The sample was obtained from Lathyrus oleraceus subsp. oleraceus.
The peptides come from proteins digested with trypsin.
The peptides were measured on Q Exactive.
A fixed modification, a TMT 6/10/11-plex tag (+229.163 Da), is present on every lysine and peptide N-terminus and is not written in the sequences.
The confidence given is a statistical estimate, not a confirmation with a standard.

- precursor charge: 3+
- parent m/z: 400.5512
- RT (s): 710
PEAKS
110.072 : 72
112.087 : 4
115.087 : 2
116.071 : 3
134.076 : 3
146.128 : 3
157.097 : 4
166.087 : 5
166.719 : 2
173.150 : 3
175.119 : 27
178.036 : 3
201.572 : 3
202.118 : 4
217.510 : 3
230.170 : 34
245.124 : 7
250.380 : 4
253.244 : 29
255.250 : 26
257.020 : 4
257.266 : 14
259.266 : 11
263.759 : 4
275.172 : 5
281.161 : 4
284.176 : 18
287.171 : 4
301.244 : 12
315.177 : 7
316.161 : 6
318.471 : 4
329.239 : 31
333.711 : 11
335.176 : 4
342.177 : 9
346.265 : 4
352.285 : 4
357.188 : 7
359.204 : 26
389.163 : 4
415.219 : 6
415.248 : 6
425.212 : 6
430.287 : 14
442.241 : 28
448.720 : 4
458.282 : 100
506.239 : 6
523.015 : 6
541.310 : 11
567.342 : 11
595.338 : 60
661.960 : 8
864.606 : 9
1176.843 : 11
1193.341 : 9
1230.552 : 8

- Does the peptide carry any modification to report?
  Affirmative: oxidation on M5.

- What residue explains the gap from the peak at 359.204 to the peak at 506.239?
  The step is 147.035; methionine (M) with oxidation has residue mass 147.035 and matches it.

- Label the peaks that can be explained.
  {"175.119": "y1 +R", "359.204": "y3 +PS", "506.239": "y4 +M(ox)", "329.239": "b1 +V", "458.282": "b2 +E", "595.338": "b3 +H", "245.124": "y2-NH3", "342.177": "y3-NH3", "442.241": "y4-CH4SO", "541.310": "y5-CH4SO", "301.244": "a1", "430.287": "a2", "567.342": "a3", "110.072": "Imm-H", "112.087": "Imm-R-NH3", "230.170": "cleaved tag"}

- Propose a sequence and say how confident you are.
  VEHVM(ox)PSR - high, 99%

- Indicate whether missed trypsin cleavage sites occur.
  No missed cleavages.